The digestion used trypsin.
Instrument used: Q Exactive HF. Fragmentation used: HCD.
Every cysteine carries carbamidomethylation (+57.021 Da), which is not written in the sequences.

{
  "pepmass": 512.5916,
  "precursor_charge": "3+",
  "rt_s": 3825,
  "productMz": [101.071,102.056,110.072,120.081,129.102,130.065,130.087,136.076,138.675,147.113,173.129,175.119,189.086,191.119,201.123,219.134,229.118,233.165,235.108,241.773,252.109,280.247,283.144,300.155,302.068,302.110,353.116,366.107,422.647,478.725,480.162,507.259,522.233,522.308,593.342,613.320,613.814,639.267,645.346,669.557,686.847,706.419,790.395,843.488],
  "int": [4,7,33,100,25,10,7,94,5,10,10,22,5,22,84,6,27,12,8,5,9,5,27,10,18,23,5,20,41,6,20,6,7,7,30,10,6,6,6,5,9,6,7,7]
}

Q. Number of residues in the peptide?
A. Its length is 12 residues.

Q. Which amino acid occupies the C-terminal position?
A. It is arginine (R).

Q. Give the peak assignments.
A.
110.072	immonium H
120.081	immonium F
136.076	immonium Y
173.129	internal TV-CO
175.119	y1
201.123	internal TV
252.109	internal HN
283.144	a2
522.308	y4
593.342	y5
613.320	y10^2
686.847	y11^2
706.419	y6
843.488	y7

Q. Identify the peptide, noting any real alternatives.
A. YFMHNHLAFTVR
Posterior probability: 98%

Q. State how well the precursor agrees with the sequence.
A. The expected m/z is 512.5907, making the error +1.7 ppm.

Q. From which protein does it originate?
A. Transmembrane 9 superfamily member 9 (TMN9, Q9C5N2), residues 177 to 188.

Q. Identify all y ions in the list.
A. y1, y4, y5, y6, y7, y10 and y11.

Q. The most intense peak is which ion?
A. m/z 120.081 is due to immonium F, that is, the immonium ion of phenylalanine.